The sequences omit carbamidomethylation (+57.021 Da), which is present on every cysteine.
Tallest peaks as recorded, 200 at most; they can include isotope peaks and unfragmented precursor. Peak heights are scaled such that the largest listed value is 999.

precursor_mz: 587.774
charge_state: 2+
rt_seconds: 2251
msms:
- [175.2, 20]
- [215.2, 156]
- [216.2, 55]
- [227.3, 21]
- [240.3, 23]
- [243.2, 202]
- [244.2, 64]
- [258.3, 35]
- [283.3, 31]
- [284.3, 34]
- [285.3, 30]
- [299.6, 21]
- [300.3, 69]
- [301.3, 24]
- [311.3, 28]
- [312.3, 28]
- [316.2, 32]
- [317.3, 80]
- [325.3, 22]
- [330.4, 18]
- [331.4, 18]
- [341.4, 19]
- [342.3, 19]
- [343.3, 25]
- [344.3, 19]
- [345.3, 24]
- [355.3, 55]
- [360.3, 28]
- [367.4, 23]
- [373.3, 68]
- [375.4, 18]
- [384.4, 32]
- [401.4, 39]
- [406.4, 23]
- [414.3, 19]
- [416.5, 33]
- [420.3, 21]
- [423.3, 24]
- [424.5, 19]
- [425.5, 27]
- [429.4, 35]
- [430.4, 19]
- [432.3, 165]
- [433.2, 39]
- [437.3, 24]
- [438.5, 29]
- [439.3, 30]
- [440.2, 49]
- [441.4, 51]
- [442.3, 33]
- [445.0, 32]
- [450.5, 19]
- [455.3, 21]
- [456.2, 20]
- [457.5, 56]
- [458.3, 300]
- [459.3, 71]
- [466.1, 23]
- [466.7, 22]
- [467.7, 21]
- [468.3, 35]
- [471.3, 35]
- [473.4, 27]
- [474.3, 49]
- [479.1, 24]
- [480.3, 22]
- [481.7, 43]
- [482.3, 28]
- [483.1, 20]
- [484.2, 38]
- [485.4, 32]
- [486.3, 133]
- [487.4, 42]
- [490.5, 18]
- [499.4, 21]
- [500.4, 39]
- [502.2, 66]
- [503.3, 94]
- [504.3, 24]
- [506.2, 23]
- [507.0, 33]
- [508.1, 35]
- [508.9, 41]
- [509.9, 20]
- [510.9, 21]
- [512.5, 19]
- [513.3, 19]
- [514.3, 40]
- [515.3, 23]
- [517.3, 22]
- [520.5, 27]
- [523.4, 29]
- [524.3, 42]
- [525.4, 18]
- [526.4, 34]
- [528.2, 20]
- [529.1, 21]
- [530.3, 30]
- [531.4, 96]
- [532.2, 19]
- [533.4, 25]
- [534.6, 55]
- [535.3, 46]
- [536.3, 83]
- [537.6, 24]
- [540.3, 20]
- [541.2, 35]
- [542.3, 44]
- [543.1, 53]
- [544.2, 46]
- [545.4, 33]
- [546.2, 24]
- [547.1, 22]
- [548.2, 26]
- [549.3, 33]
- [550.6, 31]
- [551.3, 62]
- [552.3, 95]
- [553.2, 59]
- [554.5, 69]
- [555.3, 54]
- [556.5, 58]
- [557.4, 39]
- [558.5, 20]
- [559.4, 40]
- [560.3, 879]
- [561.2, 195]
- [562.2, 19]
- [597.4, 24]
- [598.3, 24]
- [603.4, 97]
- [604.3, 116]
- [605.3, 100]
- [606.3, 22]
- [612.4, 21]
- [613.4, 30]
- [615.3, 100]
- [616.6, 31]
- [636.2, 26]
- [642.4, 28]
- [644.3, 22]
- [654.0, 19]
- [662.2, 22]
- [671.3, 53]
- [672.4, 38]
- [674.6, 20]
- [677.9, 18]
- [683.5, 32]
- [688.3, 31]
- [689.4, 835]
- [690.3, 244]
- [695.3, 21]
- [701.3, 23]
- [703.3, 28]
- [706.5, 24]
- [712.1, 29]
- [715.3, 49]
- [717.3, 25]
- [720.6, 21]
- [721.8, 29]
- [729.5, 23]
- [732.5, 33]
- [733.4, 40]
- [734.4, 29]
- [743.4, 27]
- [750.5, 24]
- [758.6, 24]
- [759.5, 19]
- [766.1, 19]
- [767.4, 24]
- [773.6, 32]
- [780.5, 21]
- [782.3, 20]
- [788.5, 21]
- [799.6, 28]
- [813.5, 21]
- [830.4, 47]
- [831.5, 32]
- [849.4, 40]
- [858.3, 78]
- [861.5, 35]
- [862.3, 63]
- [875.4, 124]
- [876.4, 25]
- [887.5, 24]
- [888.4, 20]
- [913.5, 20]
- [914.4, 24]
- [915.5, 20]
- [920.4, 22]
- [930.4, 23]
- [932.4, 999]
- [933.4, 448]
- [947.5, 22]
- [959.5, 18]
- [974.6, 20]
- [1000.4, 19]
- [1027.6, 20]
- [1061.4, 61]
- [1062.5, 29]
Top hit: IEGWEGADAAR
Confidence: high, 99%
PTMs: none; Molecular formula: C50H75N15O18; Monoisotopic mass: 1173.5415 Da; Bond coverage: 8 of 10; From protein: Inorganic pyrophosphatase (ppa, Q88QF6); Position in protein: 153-163; Species: Pseudomonas putida; Residues the ladder does not order: D8-A10
Peak annotations: 175.2 [y1] | 215.2 [a2] | 243.2 [b2] | 432.3 [y4] | 433.2 [y4 isotope] | 458.3 [a4] | 468.3 [b4-H2O] | 486.3 [b4] | 487.4 [b4 isotope] | 503.3 [y5] | 504.3 [y5 isotope] | 531.4 [y10++] | 560.3 [y6] | 561.2 [y6 isotope] | 615.3 [b5] | 689.4 [y7] | 690.3 [y7 isotope] | 743.4 [b7] | 875.4 [y8] | 876.4 [y8 isotope] | 932.4 [y9] | 933.4 [y9 isotope]

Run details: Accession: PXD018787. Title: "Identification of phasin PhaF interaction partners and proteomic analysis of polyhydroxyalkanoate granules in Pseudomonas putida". The sample analysed here came from Pseudomonas putida KT2440. Conditions of this sample: strain: KT2440; material: PHA granules; medium: M63 nitrogen-limited minimal medium with 15 mM sodium octanoate; time: 24 hours; extract: sucrose gradient granule isolation. enzyme=trypsin. Measured on LTQ Orbitrap Velos (CID). Expect fragment mass errors of up to 0.5 m/z.